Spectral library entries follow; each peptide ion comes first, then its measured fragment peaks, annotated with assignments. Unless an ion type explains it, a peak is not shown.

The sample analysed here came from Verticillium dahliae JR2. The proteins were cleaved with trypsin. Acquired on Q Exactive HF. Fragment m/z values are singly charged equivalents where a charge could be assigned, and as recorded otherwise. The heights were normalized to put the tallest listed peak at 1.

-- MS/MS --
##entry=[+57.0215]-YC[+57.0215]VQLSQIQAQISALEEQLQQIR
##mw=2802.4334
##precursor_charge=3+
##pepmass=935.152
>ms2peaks
193.097;0.160 <a1>
200.102;0.139 <int. QA>
242.149;0.222 <int. QL>
288.203;0.150 <y2>
381.122;0.168 <b2>
416.259;0.118 <y3>
480.184;0.117 <b3>
544.323;0.403 <y4>
608.248;0.461 <b4>
657.402;0.137 <y5>
721.333;0.241 <b5>
785.466;0.152 <y6>
790.358;0.168 <b6-H2O>
914.488;0.129 <y7>
1043.541;0.211 <y8>
1156.622;0.370 <y9>
1314.684;1.000 <y11>
1427.795;0.134 <y12>
Assignment confidence: very likely

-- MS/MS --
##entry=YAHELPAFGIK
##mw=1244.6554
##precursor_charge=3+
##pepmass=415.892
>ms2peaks
86.097;1.000 <Imm-L/I>
102.056;0.250 <Imm-E>
110.072;0.453 <Imm-H>
120.081;0.985 <Imm-F>
129.103;0.645 <y1-H2O>
130.087;0.469 <y1-NH3>
136.076;0.525 <Imm-Y>
141.103;0.214 <int. PA-CO>
147.113;0.669 <y1>
159.113;0.443 <y3++>
169.098;0.218 <int. PA>
209.104;0.245 <int. AH>
260.197;0.218 <y2>
267.110;0.279 <int. HE>
276.134;0.180 <int. AFG>
317.219;0.530 <y3>
338.145;0.251 <int. AHE>
354.156;0.165 <b3-H2O>
372.167;0.497 <b3>
373.186;0.258 <int. PAFG>
464.287;0.807 <y4>
473.214;0.160 <a4>
501.209;0.739 <b4>
535.322;0.585 <y5>
586.298;0.174 <a5>
614.292;0.443 <b5>
632.377;0.519 <y6>
Assignment confidence: near certain

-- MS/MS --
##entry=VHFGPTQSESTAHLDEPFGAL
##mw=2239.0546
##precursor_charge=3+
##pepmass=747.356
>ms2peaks
203.141;0.055 <y2>
237.135;0.323 <b2>
302.150;0.054 <int. FGP>
384.203;0.222 <b3>
441.225;0.052 <b4>
504.281;0.045 <y5>
767.381;0.044 <b7>
859.893;0.076 <b16-H2O++>
917.425;0.039 <b17++>
1242.572;0.088 <b12>
1379.633;0.105 <b13>
1607.748;0.321 <b15>
1708.792;0.109 <a16>
1736.789;1.000 <b16>
2009.924;0.042 <a19>
2037.930;0.221 <b19>
2108.961;0.041 <b20>
Assignment confidence: near certain